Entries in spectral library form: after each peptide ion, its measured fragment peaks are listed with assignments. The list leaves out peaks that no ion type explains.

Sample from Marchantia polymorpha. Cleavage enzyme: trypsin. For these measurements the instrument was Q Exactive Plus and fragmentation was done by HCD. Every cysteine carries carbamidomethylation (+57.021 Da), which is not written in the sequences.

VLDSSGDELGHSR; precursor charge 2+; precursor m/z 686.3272
175.119 (100%) y1
185.164 (76%) a2
213.161 (40%) b2
262.152 (17%) y2
456.230 (17%) y4
522.739 (23%) y10++
569.317 (20%) y5
636.794 (32%) y12++
677.327 (31%) prec-H2O++
870.411 (53%) y8
957.445 (24%) y9
1044.466 (25%) y10
1159.509 (95%) y11
Probability: 0.99

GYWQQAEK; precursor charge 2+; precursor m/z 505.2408
101.071 (4%) Imm-Q
102.055 (4%) Imm-E
129.102 (14%) y1-H2O
130.086 (10%) y1-NH3
136.076 (55%) Imm-Y
147.113 (18%) y1
159.091 (67%) Imm-W
193.097 (100%) a2
201.087 (3%) internal AE
221.092 (9%) b2
258.144 (5%) y2-H2O
276.154 (4%) y2
311.134 (4%) internal QAE-H2O
315.144 (11%) internal WQ
329.145 (3%) internal QAE
347.192 (11%) y3
386.685 (13%) y6-NH3++
395.198 (8%) y6++
443.202 (4%) internal WQQ
458.224 (10%) y4-NH3
475.251 (15%) y4
514.240 (3%) internal WQQA
585.300 (9%) y5-H2O
586.282 (23%) y5-NH3
603.308 (21%) y5
772.363 (4%) y6-NH3
789.388 (51%) y6
Probability: 0.99